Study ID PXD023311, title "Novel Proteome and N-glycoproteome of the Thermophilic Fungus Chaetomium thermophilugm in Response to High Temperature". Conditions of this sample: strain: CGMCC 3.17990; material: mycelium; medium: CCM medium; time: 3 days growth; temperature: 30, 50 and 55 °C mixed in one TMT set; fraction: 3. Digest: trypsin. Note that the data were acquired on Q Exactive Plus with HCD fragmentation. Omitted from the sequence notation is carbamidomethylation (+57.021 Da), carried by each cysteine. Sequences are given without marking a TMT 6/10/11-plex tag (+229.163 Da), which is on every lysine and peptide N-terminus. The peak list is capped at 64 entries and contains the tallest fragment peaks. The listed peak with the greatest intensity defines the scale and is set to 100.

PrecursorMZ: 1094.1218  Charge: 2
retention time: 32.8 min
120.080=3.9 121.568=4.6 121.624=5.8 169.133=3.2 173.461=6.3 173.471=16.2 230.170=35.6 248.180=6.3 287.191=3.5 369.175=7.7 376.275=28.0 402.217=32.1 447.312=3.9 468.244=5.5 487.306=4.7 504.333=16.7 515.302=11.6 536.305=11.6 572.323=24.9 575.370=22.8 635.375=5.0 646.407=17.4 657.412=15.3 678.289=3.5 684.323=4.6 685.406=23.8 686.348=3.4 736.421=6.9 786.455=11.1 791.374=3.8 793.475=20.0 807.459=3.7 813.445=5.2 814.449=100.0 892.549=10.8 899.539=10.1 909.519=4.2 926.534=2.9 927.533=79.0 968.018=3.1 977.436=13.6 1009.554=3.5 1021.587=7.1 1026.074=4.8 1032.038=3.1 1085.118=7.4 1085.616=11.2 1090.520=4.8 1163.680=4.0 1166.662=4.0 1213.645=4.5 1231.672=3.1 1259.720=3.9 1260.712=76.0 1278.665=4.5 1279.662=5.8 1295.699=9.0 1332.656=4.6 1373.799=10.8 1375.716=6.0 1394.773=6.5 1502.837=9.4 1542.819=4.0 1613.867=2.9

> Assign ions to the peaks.
- y1, 376.28
- y2, 504.33
- y3, 575.37
- y4, 646.41
- y5, 793.48
- y6, 892.55
- y7, 1021.59
- y10, 1260.71
- y11, 1373.80
- y12, 1502.84
- b1, 287.19
- b2, 402.22
- b3, 515.30
- b4, 572.32
- b5, 685.41
- b6, 814.45
- b7, 927.53
- b10, 1166.66
- b11, 1295.70
- b12, 1394.77
- b7-H2O, 909.52
- a3, 487.31
- a5, 657.41
- a6, 786.46
- a7, 899.54
- precursor-H2O^2+, 1085.12
- precursor-NH3^2+, 1085.62
- int(PAAE), 369.18
- int(PAAEV), 468.24
- immonium F, 120.08
- whole tag, 230.17

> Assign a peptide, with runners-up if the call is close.
GDLGIEIPAAEVFAAQK
Assignment confidence: very high

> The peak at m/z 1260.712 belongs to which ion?
That's y10 at m/z 1260.712, in other words the last 10 residues (PAAEVFAAQK), charge 1+.